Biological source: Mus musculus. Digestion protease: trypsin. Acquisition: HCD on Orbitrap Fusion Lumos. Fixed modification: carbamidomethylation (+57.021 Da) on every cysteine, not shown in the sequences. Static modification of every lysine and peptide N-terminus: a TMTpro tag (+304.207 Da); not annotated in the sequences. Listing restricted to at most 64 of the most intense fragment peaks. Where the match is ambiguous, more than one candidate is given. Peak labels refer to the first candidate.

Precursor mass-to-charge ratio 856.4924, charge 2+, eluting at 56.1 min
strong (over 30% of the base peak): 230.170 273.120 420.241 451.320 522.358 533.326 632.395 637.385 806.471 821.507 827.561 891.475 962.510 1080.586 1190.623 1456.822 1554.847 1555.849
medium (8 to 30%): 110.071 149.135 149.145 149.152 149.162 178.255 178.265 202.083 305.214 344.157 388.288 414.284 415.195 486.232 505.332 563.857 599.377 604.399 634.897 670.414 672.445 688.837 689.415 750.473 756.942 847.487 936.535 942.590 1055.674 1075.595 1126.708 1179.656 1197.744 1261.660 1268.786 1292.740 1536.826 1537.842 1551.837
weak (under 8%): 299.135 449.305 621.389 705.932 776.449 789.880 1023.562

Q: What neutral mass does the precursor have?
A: Evaluating 2 × (m/z − 1.00728) gives 1710.970 Da.

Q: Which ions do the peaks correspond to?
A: 305.214 whole tag; 420.241 b1; 451.320 y1; 505.332 a2; 522.358 y2; 533.326 b2; 604.399 a3; 632.395 b3; 637.385 y3; 689.415 b4; 750.473 y4; 776.449 b5; 821.507 y5; 847.487 prec-18^2; 891.475 b6; 936.535 y6; 962.510 b7; 1023.562 y7; 1075.595 b8; 1080.586 y8; 1179.656 y9; 1190.623 b9; 1261.660 b10; 1292.740 y10

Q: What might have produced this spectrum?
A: DLVGSDALDAK 99%

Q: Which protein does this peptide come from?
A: Angiotensin-converting enzyme (Ace, P09470), residues 592 to 602; number of other genes with the same peptide: 1.